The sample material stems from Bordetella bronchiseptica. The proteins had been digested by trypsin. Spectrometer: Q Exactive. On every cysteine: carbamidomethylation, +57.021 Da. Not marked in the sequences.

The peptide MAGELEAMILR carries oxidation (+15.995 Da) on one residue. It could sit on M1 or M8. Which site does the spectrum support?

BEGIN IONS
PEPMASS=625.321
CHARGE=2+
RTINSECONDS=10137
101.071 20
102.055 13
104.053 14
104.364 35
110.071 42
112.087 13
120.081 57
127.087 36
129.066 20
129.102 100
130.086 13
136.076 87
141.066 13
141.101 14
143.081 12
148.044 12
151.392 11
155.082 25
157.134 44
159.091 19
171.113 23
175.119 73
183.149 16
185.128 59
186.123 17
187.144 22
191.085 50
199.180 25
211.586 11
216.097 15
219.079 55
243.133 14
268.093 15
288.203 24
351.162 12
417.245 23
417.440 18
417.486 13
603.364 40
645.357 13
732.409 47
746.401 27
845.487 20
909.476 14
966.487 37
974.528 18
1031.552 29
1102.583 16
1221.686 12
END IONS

A modification at M1 accounts for b2 at 219.079, y5 at 603.364 and y6 at 732.409, whereas one at M8 does not. The modification is on M1: M[Oxidation]AGELEAMILR.

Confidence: confident, 99%
Explained peaks: y1 (175.119) | b2 (219.079) | a2 (191.085) | y6 (732.409) | y5 (603.364) | y9 (1031.552) | b2-CH4SO (155.082) | y2 (288.203) | y7 (845.487) | y8 (974.528) | y10 (1102.583) | imm M (104.053) | imm E (102.055) | imm R-NH3 (112.087)
Apparently also in the isolation window: LAVGYTLDELR [z=2] - b2 (185.128) | y3 (417.245) | y5 (645.357) | y6 (746.401) | y8 (966.487)